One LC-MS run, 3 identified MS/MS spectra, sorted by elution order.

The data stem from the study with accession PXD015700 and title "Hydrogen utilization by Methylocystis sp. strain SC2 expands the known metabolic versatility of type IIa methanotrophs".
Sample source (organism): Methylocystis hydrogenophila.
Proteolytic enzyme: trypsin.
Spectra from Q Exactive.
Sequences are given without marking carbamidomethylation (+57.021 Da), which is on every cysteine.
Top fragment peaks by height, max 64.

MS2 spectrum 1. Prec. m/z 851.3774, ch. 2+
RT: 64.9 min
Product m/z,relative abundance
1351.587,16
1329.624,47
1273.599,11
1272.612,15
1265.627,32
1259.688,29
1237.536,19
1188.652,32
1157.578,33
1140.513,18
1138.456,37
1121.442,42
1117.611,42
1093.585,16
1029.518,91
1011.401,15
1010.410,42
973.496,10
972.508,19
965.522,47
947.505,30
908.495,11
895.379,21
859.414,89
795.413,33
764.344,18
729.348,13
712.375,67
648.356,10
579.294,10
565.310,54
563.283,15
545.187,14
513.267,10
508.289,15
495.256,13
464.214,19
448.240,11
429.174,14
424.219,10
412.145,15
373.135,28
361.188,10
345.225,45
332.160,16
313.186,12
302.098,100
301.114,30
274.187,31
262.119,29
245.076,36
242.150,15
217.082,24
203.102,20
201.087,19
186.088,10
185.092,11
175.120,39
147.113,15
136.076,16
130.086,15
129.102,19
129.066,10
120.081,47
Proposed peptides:
- DEGAGDQGIM[+15.9949]FGYAVR | confident, 99%
Modified residues: oxidation on M10
Formula: C72H108N20O26S
Backbone bonds with an ion: 14 of 15
What each peak is: 120.081 is imm F; 129.066 is internal GA; 136.076 is imm Y; 175.120 is y1; 186.088 is internal QG; 217.082 is a2; 245.076 is b2; 274.187 is y2; 301.114 is internal GDQ; 302.098 is b3; 345.225 is y3; 373.135 is b4; 412.145 is b5-H2O; 508.289 is y4; 545.187 is b6; 565.310 is y5; 579.294 is y10 2+; 712.375 is y6; 729.348 is y14 2+; 795.413 is y7-CH4SO; 859.414 is y7; 908.495 is y8-CH4SO; 965.522 is y9-CH4SO; 972.508 is y8; 1029.518 is y9; 1093.585 is y10-CH4SO; 1157.578 is y10; 1265.627 is y12-CH4SO; 1272.612 is y11; 1329.624 is y12

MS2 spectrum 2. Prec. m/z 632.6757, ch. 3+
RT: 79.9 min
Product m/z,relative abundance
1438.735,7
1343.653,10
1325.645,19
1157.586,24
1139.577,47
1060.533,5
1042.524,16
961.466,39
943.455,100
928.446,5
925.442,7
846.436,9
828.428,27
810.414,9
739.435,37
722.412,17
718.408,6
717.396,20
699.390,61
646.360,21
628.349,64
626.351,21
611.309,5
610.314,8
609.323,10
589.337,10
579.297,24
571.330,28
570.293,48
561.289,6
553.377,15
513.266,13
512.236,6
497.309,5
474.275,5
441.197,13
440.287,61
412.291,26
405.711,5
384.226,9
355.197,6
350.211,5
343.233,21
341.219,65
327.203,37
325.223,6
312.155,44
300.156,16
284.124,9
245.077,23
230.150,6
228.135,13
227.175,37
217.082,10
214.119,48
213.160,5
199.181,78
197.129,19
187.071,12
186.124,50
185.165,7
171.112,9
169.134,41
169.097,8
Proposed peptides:
- IINVIGEPVDEAGPMLTK | confident, 99%
Modified residues: none
Formula: C84H142N20O27S
Backbone bonds with an ion: 11 of 17
Protein: ATP synthase subunit beta (atpD, A0A3G8M5E6)
What each peak is: 169.134 is internal PV-CO; 171.112 is internal IG; 185.165 is internal VI-CO; 186.124 is internal NV-CO; 187.071 is internal GE; 197.129 is internal PV; 199.181 is a2; 213.160 is internal VI; 214.119 is internal NV; 217.082 is internal DE-CO; 227.175 is b2; 228.135 is internal IN; 230.150 is y2-H2O; 245.077 is internal DE; 284.124 is internal GEP; 300.156 is internal IGE; 312.155 is internal PVD; 327.203 is internal INV; 341.219 is b3; 343.233 is y3-H2O; 384.226 is internal NVIG; 412.291 is a4; 440.287 is b4; 441.197 is internal EPVD; 474.275 is y4-H2O; 512.236 is internal PVDEA; 553.377 is b5; 570.293 is y11-H2O 2+; 571.330 is y5-H2O; 579.297 is y11 2+; 589.337 is y5; 628.349 is y6-H2O; 646.360 is y6; 699.390 is y7-H2O; 717.396 is y7; 722.412 is b7-NH3; 739.435 is b7; 828.428 is y8-H2O; 846.436 is y8; 943.455 is y9-H2O; 961.466 is y9; 1042.524 is y10-H2O; 1060.533 is y10; 1139.577 is y11-H2O; 1157.586 is y11; 1325.645 is y13-H2O; 1343.653 is y13; 1438.735 is y14-H2O

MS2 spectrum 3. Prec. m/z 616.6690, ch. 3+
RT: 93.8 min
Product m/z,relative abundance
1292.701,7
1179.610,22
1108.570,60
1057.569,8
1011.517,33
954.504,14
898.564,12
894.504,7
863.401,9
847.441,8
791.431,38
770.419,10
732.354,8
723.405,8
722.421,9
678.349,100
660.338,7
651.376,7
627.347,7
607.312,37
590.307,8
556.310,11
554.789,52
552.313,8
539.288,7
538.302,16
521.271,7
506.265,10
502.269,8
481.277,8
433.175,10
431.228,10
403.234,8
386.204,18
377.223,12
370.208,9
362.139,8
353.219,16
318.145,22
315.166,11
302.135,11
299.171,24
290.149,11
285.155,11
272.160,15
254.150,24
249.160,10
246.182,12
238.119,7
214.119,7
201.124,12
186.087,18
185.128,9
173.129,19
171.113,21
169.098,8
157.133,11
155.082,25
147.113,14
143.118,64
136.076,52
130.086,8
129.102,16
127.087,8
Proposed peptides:
- GITVNAIAPGYIATEMVK | confident, 99%
Modified residues: none
Formula: C83H138N20O25S
Backbone bonds with an ion: 14 of 17
What each peak is: 127.087 is internal PG-CO; 129.102 is y1-H2O; 130.086 is y1-NH3; 136.076 is imm Y; 143.118 is a2; 147.113 is y1; 155.082 is internal PG; 157.133 is internal AI-CO; 169.098 is internal AP; 171.113 is b2; 173.129 is internal TV-CO; 185.128 is internal AI; 186.087 is internal NA; 201.124 is internal TV; 214.119 is internal VN; 246.182 is y2; 254.150 is b3-H2O; 272.160 is b3; 285.155 is internal VNA; 299.171 is internal NAI; 302.135 is internal ATE; 315.166 is internal TVN; 318.145 is internal PGY; 353.219 is b4-H2O; 362.139 is internal TEM; 370.208 is internal NAIA; 377.223 is y3; 386.204 is internal TVNA; 431.228 is internal PGYI; 433.175 is internal ATEM; 502.269 is internal PGYIA; 506.265 is y4; 538.302 is b6-H2O; 539.288 is b6-NH3; 554.789 is y10 2+; 556.310 is b6; 590.307 is y11 2+; 607.312 is y5; 660.338 is y6-H2O; 678.349 is y6; 722.421 is b8-H2O; 723.405 is b8-NH3; 791.431 is y7; 894.504 is b10; 954.504 is y8; 1011.517 is y9; 1057.569 is b11; 1108.570 is y10; 1179.610 is y11; 1292.701 is y12